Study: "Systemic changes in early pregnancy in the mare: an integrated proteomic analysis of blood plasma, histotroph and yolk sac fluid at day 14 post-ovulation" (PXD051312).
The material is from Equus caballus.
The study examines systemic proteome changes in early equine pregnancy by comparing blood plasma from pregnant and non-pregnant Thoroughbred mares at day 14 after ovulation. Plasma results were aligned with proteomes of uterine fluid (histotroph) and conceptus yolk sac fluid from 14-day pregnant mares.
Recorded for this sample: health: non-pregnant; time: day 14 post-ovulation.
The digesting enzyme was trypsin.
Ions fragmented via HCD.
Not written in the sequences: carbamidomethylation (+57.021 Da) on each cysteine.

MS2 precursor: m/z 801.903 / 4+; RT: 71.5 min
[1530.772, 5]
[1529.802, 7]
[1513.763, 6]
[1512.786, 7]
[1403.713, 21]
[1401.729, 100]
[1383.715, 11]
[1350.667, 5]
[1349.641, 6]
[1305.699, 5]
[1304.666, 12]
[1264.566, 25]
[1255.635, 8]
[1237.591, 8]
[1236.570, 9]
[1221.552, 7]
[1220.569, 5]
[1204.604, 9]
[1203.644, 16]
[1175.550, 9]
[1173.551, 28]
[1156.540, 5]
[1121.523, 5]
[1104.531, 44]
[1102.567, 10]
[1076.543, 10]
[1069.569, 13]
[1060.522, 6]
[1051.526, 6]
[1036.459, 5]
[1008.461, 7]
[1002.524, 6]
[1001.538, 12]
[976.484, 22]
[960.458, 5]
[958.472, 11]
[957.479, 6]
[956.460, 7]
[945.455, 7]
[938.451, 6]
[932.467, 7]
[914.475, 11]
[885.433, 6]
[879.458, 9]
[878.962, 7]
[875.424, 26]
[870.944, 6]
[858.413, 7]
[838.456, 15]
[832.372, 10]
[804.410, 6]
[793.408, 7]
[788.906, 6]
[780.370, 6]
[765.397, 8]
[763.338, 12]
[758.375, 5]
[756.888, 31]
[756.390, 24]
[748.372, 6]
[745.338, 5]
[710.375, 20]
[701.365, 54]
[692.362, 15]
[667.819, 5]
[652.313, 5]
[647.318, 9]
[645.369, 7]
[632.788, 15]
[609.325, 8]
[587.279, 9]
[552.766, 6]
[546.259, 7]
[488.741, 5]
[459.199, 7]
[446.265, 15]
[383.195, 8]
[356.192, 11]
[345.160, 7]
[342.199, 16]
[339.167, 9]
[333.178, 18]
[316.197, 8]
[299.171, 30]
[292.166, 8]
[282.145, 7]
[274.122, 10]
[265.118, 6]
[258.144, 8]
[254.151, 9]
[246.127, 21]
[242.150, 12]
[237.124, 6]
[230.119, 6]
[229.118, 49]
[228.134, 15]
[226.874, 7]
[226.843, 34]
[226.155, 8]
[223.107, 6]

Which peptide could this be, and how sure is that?
1. DLLFRDDTQCLANLQPTTTYKTYLGEK: 99%

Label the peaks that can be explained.
y3 (333.178); y4 (446.265); y5 (609.325); y6 (710.375); y7 (838.456); y8 (1001.538); y9 (1102.567); y10 (1203.644); y11 (1304.666); y12 (1401.729); y12++ (701.365); y13 (1529.802); y13++ (765.397); y15++ (878.962); y16++ (914.475); b2 (229.118); b3 (342.199); b5 (645.369); b7 (875.424); b8 (976.484); b8++ (488.741); b9 (1104.531); b9++ (552.766); b10 (1264.566); b10++ (632.788); y2-H2O (258.144); y6-H2O (692.362); y12-H2O (1383.715); y13-NH3 (1512.786); y13-H2O++ (756.390); y13-NH3++ (756.888); y23-H2O++ (1349.641); b7-NH3 (858.413); b8-H2O (958.472); b20-NH3++ (1175.550); a9 (1076.543); a10 (1236.570); int(NL) (228.134); int(TY-CO) (237.124); int(LQ) (242.150); int(CL-CO) (246.127); int(TY) (265.118); int(CL) (274.122); int(YK) (292.166); int(LAN) (299.171); int(CLA) (345.160); int(NLQ) (356.192); int(CLAN) (459.199); y15++ isotope (879.458)

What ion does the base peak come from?
That peak, m/z 1401.729, is y12: the last 12 residues (PTTTYKTYLGEK), charge 1+.

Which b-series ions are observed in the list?
b2, b3, b5, b7, b8, b9 and b10.